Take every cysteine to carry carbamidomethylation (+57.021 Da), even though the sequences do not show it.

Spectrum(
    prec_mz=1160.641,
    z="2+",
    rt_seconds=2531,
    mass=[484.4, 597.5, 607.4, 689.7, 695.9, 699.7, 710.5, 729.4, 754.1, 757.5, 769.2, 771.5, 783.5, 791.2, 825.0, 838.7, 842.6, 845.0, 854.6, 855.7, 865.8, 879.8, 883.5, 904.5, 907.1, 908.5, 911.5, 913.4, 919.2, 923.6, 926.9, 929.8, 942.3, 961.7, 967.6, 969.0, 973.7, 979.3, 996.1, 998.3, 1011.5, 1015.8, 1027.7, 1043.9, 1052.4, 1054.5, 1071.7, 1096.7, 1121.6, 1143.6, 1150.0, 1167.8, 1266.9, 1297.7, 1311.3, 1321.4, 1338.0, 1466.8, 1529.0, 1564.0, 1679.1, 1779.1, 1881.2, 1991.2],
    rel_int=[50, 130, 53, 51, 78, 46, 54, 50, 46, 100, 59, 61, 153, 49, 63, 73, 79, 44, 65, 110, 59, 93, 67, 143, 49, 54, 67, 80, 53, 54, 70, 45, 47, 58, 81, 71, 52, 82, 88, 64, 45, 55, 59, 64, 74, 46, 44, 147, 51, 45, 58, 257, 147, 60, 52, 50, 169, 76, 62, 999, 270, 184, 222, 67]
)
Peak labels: 484.4 (y4), 597.5 (y5 +L), 783.5 (y7 +GE), 967.6 (y9 +LA), 1096.7 (y10 +E), 1167.8 (y11 +A), 1266.9 (y12 +V), 1338.0 (y13 +A), 1564.0 (y15 +PE), 1679.1 (y16 +D), 1881.2 (y18 +TT), 757.5 (b7), 1991.2 (y19-H2O), 996.1 (y19-H2O^2), 729.4 (a7)
Candidates:
* LVVQTTDPEAVAELAGELPVLR (confidence 99%)
Mods: none
Formula: C103H174N26O34
Intensity explained: 48%
Backbone bonds with an ion: 11 of 21
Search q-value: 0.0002
Measured neutral mass: 2319.267 Da
Order taken from the database: L1-Q4, P8-E9, L14-A15, G16-E17, P19-R22

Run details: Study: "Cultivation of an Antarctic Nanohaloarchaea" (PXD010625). Sample details: run type: fraction series; organism: Candidatus Nanohaloarchaeum antarcticus with Halorubrum lacusprofundi (enrichment co-culture); material: cells (whole cell protein extract); extract: SDS-PAGE gel slice, in-gel trypsin digest; fraction: gel slice 95-175 kDa. For digestion, trypsin was used. Measured on Orbitrap Fusion Lumos. Fragment m/z values are accurate only to about 0.5.